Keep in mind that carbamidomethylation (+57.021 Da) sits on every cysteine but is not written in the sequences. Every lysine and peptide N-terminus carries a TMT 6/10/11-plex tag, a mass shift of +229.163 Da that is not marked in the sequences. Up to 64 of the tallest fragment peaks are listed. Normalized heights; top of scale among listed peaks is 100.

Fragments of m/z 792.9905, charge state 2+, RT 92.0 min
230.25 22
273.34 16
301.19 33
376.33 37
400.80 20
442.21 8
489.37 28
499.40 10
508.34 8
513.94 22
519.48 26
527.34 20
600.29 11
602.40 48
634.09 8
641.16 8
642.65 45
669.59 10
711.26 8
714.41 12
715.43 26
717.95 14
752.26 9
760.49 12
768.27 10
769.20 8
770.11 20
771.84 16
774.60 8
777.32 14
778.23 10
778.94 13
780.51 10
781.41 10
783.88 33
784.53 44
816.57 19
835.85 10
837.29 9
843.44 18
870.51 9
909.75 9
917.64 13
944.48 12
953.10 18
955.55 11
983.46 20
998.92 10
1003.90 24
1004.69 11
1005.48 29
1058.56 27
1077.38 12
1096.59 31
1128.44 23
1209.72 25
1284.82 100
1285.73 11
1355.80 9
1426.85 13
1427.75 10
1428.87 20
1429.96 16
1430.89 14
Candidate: APENQTLLLK
Confidence: firm, 99%
Monoisotopic mass: 1583.9652 Da; Error: +0.8 ppm; Source protein: Cilia- and flagella-associated protein 300 (PAPYR_10713, A0ABQ8U5C2); Position in protein: 29-38; Neutral mass: 1583.966 Da; Stretches of unproven order: P2-E3
Fragment ions:
| m/z | ion |
|---|---|
| 273.34 | a1 |
| 301.19 | b1 |
| 376.33 | y1 |
| 489.37 | y2 |
| 499.40 | a3 |
| 527.34 | b3 |
| 602.40 | y3 |
| 642.65 | y9++ |
| 715.43 | y4 |
| 783.88 | p-H2O++ |
| 816.57 | y5 |
| 870.51 | b6 |
| 944.48 | y6 |
| 955.55 | a7 |
| 983.46 | b7 |
| 1058.56 | y7 |
| 1096.59 | b8 |
| 1209.72 | b9 |
| 1284.82 | y9 |
| 1285.73 | y9 iso1 |

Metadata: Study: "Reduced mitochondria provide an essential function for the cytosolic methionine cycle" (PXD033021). The sample under study is from Paratrimastix pyriformis. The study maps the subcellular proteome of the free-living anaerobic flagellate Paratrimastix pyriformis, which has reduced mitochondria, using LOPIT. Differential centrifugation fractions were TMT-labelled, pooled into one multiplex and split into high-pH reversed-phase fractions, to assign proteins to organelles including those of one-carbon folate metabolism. Conditions of this sample: material: cells; tmt channels: differential centrifugation subcellular fractions (LOPIT). Digestion protease: trypsin. The mass spectrometer used was Orbitrap Fusion, with CID as the fragmentation method. Fragment tolerance: 0.5 m/z.